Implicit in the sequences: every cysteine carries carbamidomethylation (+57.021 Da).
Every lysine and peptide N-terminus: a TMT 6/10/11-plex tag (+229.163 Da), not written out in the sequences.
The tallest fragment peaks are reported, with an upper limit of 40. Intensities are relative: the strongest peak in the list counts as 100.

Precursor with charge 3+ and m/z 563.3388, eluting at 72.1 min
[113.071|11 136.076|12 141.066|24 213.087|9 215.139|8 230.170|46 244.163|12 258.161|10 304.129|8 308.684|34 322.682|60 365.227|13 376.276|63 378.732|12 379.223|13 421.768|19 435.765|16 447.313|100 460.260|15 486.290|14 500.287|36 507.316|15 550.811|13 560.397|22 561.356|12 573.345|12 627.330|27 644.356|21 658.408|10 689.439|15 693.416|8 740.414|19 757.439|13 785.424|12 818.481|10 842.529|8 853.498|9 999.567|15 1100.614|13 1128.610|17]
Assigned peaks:
376.276 → y1
447.313 → y2
560.397 → y3
689.439 → y4
818.481 → y5
258.161 → b2++
644.356 → b3
322.682 → b3++
757.439 → b4
379.223 → b4++
435.765 → b5++
999.567 → b6
500.287 → b6++
1128.610 → b7
627.330 → b3-NH3
740.414 → b4-NH3
853.498 → b5-NH3
1100.614 → a7
230.170 → intact tag
Proposed sequence: REEILEEIAK
Confidence in the match: 0.99
Lower-ranked matches: nothing close
PTMs: only the fixed ones; Calculated mass: 1686.9922 Da; Mass error: +1.4 ppm; Cleavages seen: 8 of 9; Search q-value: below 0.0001; Protein match: RNA-binding protein 47 (RBM47, A0AV96); Residues: 164-173; Neutral mass: 1686.995 Da; Order not shown by the fragments: R1-E2

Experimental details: The sample was sourced from Homo sapiens. Conditions of this sample: run type: fraction series; material: cells; fraction: 2. Proteins were subjected to digestion with trypsin. The mass spectrometer used was Q Exactive HF, with HCD as the fragmentation method.